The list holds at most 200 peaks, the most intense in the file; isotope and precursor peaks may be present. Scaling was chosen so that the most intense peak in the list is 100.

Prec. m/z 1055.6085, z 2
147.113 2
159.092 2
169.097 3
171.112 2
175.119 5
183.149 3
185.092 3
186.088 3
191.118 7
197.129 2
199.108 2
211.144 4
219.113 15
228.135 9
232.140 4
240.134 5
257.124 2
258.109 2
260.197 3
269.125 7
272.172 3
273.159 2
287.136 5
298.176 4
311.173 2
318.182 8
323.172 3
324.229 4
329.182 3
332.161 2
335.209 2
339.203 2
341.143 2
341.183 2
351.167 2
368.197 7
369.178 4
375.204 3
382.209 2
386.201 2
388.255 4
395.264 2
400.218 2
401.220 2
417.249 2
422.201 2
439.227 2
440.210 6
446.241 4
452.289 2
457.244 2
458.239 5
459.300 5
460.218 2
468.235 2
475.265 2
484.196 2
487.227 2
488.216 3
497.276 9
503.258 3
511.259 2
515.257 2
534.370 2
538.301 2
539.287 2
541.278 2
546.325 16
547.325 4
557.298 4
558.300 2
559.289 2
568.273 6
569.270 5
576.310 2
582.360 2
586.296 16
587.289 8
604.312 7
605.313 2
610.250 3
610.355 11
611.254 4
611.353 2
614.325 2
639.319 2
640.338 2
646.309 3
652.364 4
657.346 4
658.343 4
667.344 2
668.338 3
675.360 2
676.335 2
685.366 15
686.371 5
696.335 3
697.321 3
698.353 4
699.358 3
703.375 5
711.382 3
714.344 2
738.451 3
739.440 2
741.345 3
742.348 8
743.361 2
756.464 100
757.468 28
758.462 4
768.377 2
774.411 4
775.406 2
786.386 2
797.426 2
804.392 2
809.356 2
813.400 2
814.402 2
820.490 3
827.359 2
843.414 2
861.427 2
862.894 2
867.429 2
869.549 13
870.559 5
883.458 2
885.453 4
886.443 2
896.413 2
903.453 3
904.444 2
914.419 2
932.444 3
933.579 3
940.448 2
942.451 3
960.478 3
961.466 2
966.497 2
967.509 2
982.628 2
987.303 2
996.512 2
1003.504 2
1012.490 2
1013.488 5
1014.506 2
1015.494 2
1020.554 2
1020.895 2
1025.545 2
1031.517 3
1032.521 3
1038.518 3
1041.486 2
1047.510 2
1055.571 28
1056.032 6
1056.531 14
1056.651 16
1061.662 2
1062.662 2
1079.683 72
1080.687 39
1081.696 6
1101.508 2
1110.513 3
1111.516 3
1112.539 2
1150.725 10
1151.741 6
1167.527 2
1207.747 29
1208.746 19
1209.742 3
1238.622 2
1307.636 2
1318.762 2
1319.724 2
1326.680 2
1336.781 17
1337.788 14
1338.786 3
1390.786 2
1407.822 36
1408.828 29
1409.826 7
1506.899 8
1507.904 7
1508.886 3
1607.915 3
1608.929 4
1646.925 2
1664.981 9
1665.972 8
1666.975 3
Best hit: AFVQGTVAEGAPIIPISAQLK, probability 99%
Modified residues: none
Elemental formula: C97H160N24O28
Calculated monoisotopic mass: 2109.1834 Da
Error: +9.0 ppm
Intensity explained: 66%
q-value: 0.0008
Precursor neutral mass: 2109.202 Da
Cleavage: one end was not made by the enzyme
Peak annotations:
147.11	y1
169.10	internal AP
171.11	internal VA
183.15	internal PI-CO
186.09	internal QG
191.12	a2
211.14	internal PI
219.11	b2
228.14	internal VQ
258.11	internal AEG
260.20	y2
269.13	internal QGT-H2O
287.14	internal QGT
298.18	internal PIS
318.18	b3
324.23	internal PII
329.18	internal GTVA
339.20	internal GAPI
375.20	internal FVQ
388.26	y3
395.26	internal APII
400.22	internal ISAQ
446.24	b4
459.30	y4
475.27	a5
497.28	internal PISAQ
503.26	b5
546.33	y5
547.33	y5 isotope
576.31	a6
586.30	b6-H2O
587.29	b6-NH3
604.31	b6
605.31	b6 isotope
610.36	internal PISAQL
611.35	internal PISAQL isotope
685.37	b7-H2O
686.37	b7-H2O isotope
703.38	b7
738.45	y7-H2O
739.44	y7-NH3
756.46	y7
757.47	y7 isotope
774.41	b8
869.55	y8
870.56	y8 isotope
885.45	b9-H2O
886.44	b9-NH3
903.45	b9
960.48	b10
982.63	y9
1014.51	b11-NH3
1031.52	b11
1032.52	b11 isotope
1061.66	y10-H2O
1062.66	y10-H2O isotope
1079.68	y10
1080.69	y10 isotope
1081.70	y10 2nd isotope
1150.73	y11
1207.75	y12
1208.75	y12 isotope
1209.74	y12 2nd isotope
1318.76	y13-H2O
1336.78	y13
1337.79	y13 isotope
1338.79	y13 2nd isotope
1390.79	y14-NH3
1407.82	y14
1408.83	y14 isotope
1409.83	y14 2nd isotope
1506.90	y15
1507.90	y15 isotope
1607.92	y16
1608.93	y16 isotope
1646.93	y17-H2O
1664.98	y17
1665.97	y17 isotope
1666.98	y17 2nd isotope

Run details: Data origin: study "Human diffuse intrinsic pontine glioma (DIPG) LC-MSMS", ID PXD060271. The sample was sourced from Homo sapiens. Sample details: material: cells; extract: anti-Flag immunoprecipitation. The proteins underwent trypsin digestion. The measurements used Q Exactive HF as the mass spectrometer and HCD for fragmentation.